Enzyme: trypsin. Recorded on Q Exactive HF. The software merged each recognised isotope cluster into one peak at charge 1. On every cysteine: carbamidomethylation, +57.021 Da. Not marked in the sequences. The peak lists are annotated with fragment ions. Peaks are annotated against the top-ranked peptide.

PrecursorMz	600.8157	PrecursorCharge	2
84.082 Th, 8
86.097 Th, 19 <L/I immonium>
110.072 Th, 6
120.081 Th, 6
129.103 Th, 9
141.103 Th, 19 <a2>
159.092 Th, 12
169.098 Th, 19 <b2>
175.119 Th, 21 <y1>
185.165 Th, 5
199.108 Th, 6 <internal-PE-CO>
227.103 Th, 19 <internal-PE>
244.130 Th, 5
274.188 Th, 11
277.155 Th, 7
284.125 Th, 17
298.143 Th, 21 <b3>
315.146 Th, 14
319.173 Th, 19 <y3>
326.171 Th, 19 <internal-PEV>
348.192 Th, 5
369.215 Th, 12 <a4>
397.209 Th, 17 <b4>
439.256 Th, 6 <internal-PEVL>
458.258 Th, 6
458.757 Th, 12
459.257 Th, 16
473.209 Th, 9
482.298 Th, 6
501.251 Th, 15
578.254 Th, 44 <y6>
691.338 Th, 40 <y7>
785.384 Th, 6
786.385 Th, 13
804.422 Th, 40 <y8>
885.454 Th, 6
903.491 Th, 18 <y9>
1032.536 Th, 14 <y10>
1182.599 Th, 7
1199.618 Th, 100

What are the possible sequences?
APEVLLGSDSGR
Estimated confidence: secure

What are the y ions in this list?
y1, y3, y6, y7, y8, y9 and y10.

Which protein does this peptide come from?
3-oxoacyl-[acyl-carrier-protein] synthase 3 (fabH1, A0ABY3YY91), residues 101 to 112.